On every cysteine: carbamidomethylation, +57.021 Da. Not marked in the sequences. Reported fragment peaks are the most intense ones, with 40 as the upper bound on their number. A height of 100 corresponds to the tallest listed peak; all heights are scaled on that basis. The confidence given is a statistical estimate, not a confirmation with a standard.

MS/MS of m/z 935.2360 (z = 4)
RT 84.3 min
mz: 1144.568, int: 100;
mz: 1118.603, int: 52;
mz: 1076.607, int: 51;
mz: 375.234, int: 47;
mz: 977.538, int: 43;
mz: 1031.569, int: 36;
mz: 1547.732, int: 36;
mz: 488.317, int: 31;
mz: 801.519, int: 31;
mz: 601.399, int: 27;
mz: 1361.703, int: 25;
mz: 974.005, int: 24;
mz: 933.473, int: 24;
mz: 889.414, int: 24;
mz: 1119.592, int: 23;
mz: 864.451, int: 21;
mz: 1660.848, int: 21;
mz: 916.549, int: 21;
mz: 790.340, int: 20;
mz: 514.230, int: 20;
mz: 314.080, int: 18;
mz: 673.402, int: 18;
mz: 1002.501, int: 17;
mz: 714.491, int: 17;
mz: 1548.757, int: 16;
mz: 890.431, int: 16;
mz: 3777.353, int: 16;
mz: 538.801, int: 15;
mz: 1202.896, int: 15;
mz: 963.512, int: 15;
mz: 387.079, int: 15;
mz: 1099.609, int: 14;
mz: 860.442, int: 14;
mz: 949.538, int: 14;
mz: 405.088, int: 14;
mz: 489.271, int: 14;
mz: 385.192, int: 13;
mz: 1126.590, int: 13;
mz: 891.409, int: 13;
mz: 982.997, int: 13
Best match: IKHVEEAGIVPGMVEEFVIIGENESDDSLLLSLR 90%
Modified residues: none | Formula: C165H269N41O55S | Share of listed intensity explained: 61% | Bonds covered: 16 of 33 | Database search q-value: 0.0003
Labelled peaks:
| m/z | ion |
|---|---|
| 1118.603 | y10 |
| 1076.607 | b10 |
| 375.234 | y3 |
| 977.538 | b9 |
| 1031.569 | y9 |
| 1547.732 | y14 |
| 488.317 | y4 |
| 801.519 | y7 |
| 601.399 | y5 |
| 1361.703 | b13 |
| 974.005 | b18-H2O^2 |
| 933.473 | b17^2 |
| 864.451 | b8 |
| 1660.848 | y15 |
| 916.549 | y8 |
| 514.230 | PGMVE internal |
| 714.491 | y6 |
| 538.801 | b10^2 |
| 949.538 | a9 |
| 489.271 | b9^2 |
| 385.192 | VPGM internal |
| 982.997 | b18^2 |

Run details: The sample is from Arabidopsis thaliana. Digestion enzyme: trypsin. The peptide ions were fragmented by HCD; the mass spectrometer was Q Exactive.